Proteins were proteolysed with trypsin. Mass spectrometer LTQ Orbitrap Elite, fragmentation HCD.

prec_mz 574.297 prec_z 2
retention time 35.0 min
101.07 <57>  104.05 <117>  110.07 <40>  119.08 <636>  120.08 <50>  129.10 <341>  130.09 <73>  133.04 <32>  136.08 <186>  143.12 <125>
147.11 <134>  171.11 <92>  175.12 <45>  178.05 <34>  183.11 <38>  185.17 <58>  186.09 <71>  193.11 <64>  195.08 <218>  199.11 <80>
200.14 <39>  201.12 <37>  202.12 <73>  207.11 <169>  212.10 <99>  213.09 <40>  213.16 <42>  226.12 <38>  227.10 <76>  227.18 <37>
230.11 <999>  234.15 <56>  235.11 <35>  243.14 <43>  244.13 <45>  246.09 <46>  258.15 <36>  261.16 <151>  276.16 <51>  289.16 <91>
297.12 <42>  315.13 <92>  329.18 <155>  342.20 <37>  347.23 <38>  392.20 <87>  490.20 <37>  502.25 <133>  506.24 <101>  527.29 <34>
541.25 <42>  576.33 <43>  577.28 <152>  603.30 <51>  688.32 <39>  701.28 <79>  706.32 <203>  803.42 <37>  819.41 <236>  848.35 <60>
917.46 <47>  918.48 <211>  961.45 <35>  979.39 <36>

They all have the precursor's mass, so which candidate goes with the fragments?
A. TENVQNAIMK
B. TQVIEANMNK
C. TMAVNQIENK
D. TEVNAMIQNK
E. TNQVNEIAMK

Option B.

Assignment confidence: 99%
Fragment assignments:
mz,ion
147.11,y1
261.16,y2
392.20,y3
506.24,y4
577.28,y5
706.32,y6
819.41,y7
918.48,y8
230.11,b2
329.18,b3
129.10,y1-H2O
130.09,y1-NH3
244.13,y2-NH3
688.32,y6-H2O
212.10,b2-H2O
213.09,b2-NH3
202.12,a2
185.17,internal VI-CO
186.09,internal AN
213.16,internal VI
243.14,internal IE
246.09,internal NM
297.12,internal EAN-H2O
315.13,internal EAN
342.20,internal VIE
101.07,Q immonium
104.05,M immonium